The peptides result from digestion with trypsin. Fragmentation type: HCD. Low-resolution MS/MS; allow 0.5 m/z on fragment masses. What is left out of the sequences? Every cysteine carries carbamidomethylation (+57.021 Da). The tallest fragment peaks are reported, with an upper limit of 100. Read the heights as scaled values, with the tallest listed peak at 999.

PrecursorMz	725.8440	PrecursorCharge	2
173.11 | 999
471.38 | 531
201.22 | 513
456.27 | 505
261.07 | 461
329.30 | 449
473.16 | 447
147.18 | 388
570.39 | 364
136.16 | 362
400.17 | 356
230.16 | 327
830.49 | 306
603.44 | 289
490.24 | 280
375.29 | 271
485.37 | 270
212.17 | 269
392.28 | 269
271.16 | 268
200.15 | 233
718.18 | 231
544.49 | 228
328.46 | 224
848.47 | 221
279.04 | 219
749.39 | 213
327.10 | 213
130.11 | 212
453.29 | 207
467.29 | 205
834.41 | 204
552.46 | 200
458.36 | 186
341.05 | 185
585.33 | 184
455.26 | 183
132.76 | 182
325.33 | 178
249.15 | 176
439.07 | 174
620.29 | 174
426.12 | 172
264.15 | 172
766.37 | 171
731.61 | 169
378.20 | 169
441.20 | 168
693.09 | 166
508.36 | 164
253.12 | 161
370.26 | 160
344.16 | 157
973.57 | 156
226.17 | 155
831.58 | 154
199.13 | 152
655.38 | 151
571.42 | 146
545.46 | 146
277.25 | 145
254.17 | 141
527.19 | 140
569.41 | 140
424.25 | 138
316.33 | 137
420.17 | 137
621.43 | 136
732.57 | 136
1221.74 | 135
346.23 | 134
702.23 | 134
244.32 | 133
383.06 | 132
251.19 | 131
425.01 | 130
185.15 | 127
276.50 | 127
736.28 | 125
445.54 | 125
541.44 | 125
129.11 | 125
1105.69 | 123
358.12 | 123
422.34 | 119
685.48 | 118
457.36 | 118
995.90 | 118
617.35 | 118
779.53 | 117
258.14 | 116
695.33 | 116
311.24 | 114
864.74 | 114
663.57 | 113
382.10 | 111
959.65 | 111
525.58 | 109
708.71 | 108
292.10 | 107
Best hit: TVQAAVDYIDNNQ (99%)
Matched intensity: 37%
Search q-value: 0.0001
Protein match: Acyl carrier protein (acpP, Q9RT27)
Species: Deinococcus radiodurans
Neutral mass: 1449.673 Da
Peak annotations:
| m/z | ion |
|---|---|
| 147.18 | y1 |
| 261.07 | y2 |
| 375.29 | y3 |
| 490.24 | y4 |
| 603.44 | y5 |
| 766.37 | y6 |
| 201.22 | b2 |
| 329.30 | b3 |
| 400.17 | b4 |
| 471.38 | b5 |
| 570.39 | b6 |
| 685.48 | b7 |
| 848.47 | b8 |
| 129.11 | y1-H2O |
| 130.11 | y1-NH3 |
| 585.33 | y5-H2O |
| 749.39 | y6-NH3 |
| 311.24 | b3-H2O |
| 453.29 | b5-H2O |
| 830.49 | b8-H2O |
| 173.11 | a2 |
| 136.16 | imm(Y) |
| 571.42 | b6 M+1 |
| 831.58 | b8-H2O M+1 |